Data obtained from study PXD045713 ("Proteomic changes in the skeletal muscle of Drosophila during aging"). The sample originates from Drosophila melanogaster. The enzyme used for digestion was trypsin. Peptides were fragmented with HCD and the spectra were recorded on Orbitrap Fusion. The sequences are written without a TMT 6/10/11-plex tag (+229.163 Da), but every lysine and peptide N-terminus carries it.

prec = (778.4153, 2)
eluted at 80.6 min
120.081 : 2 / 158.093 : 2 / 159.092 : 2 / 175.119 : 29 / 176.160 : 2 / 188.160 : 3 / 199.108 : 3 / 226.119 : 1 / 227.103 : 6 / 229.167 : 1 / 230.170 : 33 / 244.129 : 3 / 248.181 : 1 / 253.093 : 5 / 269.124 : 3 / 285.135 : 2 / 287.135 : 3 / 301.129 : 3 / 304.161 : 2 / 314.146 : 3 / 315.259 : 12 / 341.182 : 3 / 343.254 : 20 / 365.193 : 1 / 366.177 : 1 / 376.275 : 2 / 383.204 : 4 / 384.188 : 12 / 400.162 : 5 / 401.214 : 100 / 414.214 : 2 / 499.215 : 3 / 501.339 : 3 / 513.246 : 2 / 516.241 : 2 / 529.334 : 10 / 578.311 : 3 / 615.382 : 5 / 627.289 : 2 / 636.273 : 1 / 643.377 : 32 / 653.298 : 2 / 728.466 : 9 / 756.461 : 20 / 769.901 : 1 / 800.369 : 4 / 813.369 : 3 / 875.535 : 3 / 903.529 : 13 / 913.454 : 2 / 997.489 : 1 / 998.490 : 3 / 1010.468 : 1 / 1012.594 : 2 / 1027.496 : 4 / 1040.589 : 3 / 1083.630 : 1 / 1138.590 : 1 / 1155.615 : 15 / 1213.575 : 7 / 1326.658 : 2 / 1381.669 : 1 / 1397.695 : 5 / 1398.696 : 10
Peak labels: {"120.081": "immonium F", "158.093": "y1-NH3", "159.092": "immonium W", "175.119": "y1", "199.108": "internal-PE-CO", "227.103": "internal-PE", "230.170": "tag ion", "253.093": "internal-HD", "285.135": "internal-FH", "287.135": "y2-NH3", "301.129": "internal-WN", "304.161": "y2", "315.259": "a1", "343.254": "b1", "383.204": "y3-H2O", "384.188": "y3-NH3", "400.162": "internal-FHD", "401.214": "y3", "414.214": "internal-WNI", "499.215": "y4-NH3", "501.339": "a2", "513.246": "internal-IFHD", "516.241": "y4", "529.334": "b2", "578.311": "b7²⁺", "615.382": "a3", "636.273": "y5-NH3", "643.377": "b3", "653.298": "y5", "728.466": "a4", "756.461": "b4", "769.901": "p-NH3²⁺", "800.369": "y6", "875.535": "a5", "903.529": "b5", "913.454": "y7", "1010.468": "y8-NH3", "1012.594": "a6", "1027.496": "y8", "1040.589": "b6", "1138.590": "b7-NH3", "1155.615": "b7", "1213.575": "y9"}
ID: LWNIFHDPER (confidence 99%)
Mods: only the fixed ones; Intensity explained: 88%; Protein match: RH46018p (Ar2, Q8SXE8); Precursor neutral mass: 1554.816 Da; Residues whose order the peaks leave open: none